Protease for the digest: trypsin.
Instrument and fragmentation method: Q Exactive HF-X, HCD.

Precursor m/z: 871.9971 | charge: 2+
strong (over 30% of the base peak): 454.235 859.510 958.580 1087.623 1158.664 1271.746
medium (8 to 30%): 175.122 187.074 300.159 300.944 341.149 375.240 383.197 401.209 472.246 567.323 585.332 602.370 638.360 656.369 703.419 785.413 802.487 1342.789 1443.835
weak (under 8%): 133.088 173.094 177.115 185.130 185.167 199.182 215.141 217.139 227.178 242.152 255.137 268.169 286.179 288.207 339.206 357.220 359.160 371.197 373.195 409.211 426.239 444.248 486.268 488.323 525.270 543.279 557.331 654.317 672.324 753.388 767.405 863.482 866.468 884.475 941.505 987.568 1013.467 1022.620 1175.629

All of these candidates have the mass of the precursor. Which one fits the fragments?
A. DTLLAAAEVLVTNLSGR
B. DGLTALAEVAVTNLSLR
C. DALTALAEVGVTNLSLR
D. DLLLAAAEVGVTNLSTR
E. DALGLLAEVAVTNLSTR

C; DALTALAEVGVTNLSLR.

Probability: 99%
Labelled peaks:
173.094,int(TA)
175.122,y1
185.130,int(AL)
187.074,b2
215.141,int(LT)
268.169,int(ALT-H2O)
286.179,int(ALT)
288.207,y2
300.159,b3
357.220,int(ALTA)
375.240,y3
383.197,b4-H2O
401.209,b4
444.248,a5
454.235,b5-H2O
472.246,b5
488.323,y4
567.323,b6-H2O
585.332,b6
602.370,y5
638.360,b7-H2O
656.369,b7
703.419,y6
767.405,b8-H2O
785.413,b8
802.487,y7
859.510,y8
863.482,prec-NH3^2+
866.468,b9-H2O
884.475,b9
941.505,b10
958.580,y9
1087.623,y10
1158.664,y11
1271.746,y12
1342.789,y13
1443.835,y14